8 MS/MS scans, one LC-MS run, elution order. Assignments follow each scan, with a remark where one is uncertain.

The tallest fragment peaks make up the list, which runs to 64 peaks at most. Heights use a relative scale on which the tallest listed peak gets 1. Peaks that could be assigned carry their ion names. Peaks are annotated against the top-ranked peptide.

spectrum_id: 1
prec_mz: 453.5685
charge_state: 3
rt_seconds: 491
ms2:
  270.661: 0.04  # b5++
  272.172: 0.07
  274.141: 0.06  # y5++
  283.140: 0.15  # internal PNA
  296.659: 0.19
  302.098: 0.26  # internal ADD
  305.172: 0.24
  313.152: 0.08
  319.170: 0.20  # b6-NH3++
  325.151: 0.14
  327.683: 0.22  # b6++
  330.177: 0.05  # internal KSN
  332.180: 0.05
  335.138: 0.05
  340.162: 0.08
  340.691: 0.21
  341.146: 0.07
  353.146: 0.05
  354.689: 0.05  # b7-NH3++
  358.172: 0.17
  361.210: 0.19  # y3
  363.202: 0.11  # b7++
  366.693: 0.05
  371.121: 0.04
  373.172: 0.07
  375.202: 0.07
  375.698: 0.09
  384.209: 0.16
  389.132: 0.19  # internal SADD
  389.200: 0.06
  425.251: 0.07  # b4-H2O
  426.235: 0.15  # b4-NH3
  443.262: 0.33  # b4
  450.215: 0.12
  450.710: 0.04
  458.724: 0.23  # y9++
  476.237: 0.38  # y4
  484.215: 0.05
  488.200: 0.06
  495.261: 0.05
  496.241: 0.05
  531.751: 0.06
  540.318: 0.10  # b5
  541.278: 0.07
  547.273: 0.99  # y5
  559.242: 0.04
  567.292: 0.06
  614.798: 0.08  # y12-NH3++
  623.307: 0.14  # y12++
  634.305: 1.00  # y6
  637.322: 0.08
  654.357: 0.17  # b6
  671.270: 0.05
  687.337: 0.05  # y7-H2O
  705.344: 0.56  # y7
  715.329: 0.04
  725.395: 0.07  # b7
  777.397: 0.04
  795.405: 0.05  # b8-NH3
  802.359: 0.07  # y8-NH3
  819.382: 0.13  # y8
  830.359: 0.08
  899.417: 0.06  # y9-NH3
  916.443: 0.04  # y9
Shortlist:
- LKSNPNASADDVK: firm

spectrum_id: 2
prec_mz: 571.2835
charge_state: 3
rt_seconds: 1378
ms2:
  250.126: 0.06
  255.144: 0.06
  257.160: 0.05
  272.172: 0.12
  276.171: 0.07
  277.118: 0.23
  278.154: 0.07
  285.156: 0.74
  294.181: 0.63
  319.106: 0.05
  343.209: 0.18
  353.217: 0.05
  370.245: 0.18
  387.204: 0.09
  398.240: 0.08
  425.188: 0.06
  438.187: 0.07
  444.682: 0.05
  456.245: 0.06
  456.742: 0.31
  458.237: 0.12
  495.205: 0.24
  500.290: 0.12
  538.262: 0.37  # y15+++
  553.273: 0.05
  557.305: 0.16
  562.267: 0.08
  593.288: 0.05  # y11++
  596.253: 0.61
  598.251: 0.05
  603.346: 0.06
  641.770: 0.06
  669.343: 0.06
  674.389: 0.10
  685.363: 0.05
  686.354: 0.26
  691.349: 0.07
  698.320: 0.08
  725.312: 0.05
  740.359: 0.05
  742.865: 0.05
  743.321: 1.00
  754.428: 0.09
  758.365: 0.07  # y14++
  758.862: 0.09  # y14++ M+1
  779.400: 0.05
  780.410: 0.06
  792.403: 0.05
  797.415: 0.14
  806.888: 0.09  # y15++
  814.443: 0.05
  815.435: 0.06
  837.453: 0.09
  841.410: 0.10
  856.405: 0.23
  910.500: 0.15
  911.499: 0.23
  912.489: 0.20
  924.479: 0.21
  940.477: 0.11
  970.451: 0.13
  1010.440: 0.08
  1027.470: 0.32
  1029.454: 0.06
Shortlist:
- VPAQMPPEAPPELVAK with a calcium ion in place of two protons (+37.947 Da) (unlocalised): tentative

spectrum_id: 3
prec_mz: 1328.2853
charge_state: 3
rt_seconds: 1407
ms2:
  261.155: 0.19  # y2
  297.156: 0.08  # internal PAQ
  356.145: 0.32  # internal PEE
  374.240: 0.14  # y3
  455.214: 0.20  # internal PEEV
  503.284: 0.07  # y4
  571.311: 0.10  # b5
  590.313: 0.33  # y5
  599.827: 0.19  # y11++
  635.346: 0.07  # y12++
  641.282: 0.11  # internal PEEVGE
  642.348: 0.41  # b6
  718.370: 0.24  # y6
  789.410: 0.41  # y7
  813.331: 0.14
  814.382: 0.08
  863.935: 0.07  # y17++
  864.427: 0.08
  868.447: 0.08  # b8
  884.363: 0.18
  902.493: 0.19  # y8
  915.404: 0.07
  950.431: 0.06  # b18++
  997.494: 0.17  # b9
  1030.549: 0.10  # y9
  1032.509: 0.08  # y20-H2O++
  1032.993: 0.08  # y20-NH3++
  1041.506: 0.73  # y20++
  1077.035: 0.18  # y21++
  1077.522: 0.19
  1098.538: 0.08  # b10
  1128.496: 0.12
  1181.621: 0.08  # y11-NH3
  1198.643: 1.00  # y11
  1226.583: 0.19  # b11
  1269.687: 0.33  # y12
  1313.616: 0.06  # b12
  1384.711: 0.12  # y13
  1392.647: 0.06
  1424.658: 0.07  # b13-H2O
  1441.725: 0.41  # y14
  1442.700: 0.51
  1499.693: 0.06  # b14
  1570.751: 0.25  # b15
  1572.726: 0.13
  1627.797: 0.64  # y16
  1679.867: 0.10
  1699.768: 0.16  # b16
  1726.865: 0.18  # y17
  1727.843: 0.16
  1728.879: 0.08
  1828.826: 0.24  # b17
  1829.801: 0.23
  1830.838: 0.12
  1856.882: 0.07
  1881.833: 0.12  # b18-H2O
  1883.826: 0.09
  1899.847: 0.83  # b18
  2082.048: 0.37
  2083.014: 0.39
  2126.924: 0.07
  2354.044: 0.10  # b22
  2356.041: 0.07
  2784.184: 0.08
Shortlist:
- DVIKDAPEETQSEGAEEAPEEVGEGDAPAQLAQSELNK isolated at M+2: firm

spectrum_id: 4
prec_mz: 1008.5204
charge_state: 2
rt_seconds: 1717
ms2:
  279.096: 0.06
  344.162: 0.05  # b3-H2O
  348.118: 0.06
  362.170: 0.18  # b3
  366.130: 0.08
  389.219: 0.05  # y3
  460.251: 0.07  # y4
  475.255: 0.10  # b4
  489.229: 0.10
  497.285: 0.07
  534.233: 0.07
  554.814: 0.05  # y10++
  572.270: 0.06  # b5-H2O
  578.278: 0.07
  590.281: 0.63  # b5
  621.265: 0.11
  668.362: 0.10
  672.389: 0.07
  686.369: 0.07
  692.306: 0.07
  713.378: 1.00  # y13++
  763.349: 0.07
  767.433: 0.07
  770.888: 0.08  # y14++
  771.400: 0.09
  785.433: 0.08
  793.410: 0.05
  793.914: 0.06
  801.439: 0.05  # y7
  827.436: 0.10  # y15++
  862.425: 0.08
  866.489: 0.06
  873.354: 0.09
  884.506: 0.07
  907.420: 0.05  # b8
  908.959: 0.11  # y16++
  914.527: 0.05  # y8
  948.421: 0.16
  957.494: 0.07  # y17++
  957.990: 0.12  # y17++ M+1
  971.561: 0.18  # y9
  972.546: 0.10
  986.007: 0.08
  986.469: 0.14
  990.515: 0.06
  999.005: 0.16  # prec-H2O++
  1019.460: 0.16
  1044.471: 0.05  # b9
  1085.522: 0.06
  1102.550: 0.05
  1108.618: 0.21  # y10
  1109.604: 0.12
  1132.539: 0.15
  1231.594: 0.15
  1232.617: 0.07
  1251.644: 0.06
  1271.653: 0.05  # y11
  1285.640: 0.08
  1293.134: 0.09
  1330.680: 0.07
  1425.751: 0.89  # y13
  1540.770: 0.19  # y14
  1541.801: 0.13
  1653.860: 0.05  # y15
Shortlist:
- TPYLDPGYHGLELVAVDR isolated at M+1: firm

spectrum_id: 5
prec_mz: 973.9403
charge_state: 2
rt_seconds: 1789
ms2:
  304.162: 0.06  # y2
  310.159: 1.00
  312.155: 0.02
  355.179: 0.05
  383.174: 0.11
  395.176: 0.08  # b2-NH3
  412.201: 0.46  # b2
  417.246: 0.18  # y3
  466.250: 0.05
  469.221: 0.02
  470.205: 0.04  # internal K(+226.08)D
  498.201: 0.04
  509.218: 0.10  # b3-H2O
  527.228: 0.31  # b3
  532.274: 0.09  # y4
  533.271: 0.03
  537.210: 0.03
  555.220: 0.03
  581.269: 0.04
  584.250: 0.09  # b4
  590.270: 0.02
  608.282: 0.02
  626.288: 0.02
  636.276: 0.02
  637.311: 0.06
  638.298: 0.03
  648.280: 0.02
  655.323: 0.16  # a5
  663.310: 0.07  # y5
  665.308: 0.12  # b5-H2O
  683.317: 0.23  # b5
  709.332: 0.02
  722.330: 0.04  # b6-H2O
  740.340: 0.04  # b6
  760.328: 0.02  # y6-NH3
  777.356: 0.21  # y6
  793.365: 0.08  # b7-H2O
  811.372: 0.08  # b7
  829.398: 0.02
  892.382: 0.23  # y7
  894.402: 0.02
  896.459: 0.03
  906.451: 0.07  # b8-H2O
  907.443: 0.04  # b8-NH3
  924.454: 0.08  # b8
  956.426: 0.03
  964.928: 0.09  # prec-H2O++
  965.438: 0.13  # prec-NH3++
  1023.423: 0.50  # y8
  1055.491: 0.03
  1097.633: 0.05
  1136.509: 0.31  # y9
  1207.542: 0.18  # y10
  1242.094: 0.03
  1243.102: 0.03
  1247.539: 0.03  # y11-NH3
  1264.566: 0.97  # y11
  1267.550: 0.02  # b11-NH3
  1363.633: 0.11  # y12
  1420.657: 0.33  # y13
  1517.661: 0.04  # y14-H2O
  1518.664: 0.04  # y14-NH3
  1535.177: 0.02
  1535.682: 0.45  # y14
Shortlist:
- GK(+226.08)DGVGAIMDNMDLER: good

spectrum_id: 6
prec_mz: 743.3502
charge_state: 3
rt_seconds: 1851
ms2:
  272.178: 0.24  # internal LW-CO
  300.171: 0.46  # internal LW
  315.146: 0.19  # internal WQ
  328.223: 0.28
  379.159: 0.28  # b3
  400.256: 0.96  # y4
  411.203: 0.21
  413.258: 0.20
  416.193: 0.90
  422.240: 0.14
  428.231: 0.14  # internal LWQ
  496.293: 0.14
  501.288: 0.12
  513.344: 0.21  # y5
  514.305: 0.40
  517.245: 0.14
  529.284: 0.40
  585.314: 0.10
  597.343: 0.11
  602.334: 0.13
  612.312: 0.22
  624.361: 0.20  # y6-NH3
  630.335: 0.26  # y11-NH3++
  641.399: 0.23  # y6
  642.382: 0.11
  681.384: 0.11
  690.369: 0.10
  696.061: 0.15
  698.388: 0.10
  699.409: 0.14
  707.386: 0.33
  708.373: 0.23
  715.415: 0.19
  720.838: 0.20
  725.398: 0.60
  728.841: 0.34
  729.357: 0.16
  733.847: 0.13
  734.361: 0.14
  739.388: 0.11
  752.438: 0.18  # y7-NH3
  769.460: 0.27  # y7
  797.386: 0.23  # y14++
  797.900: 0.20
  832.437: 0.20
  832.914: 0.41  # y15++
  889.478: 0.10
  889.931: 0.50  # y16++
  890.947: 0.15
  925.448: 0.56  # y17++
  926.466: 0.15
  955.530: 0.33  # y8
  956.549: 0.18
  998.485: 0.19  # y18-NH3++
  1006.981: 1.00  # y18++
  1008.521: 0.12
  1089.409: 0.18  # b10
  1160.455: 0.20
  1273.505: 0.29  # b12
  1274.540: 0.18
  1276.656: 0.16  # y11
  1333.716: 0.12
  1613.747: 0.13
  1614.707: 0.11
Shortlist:
- SQYANAMEGDALWQQLPVGK, carrying a sodium ion in place of a proton (+21.982 Da) at an undetermined site: good

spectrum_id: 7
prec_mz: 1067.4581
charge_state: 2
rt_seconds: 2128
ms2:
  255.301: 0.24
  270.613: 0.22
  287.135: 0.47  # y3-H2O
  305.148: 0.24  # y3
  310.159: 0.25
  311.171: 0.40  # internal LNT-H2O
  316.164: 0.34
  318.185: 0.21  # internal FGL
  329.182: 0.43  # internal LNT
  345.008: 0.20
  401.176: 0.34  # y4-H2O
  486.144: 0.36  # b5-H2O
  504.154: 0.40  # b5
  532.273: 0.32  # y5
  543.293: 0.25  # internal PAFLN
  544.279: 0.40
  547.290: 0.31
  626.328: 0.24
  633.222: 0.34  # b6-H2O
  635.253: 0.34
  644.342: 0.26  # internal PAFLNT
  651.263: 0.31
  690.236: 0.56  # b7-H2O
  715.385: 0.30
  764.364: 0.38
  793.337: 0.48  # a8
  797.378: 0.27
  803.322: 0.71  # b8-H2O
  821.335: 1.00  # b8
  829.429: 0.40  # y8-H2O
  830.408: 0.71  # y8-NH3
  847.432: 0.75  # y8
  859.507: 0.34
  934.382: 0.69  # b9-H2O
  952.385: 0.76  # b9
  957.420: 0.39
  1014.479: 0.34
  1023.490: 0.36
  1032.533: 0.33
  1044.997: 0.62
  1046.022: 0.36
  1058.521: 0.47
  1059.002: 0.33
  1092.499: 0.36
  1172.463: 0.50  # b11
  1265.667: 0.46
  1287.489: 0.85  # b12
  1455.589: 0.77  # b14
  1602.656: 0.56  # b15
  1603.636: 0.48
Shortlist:
- TGDDDFGLMGYDPAFLNTAN: good

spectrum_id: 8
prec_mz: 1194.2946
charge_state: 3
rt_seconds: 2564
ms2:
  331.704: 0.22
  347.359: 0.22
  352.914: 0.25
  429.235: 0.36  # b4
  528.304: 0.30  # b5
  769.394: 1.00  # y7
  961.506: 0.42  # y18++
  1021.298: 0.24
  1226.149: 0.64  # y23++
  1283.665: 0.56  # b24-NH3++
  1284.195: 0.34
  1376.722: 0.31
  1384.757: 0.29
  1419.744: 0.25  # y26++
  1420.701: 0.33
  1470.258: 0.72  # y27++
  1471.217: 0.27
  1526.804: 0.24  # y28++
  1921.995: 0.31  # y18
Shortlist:
- VDTLVITSWNPVFSVPADTGLKELLDPATNPNR isolated at M+1: tentative

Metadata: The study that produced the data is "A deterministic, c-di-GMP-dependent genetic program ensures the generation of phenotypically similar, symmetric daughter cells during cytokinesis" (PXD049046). The sample is from Myxococcus xanthus. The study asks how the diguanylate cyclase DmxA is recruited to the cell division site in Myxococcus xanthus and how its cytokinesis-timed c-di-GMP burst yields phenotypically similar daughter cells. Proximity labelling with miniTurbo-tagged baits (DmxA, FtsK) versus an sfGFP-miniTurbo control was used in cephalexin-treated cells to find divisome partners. The sample: material: cells; treatment: biotin 100 µM and cephalexin 35 µg/ml; time: 4 h; medium: 1% CTT liquid medium; extract: streptavidin enrichment of biotinylated proteins, on-bead tryptic digest. Digestion protease: trypsin. Which instrument and fragmentation? Orbitrap Exploris 480 and HCD.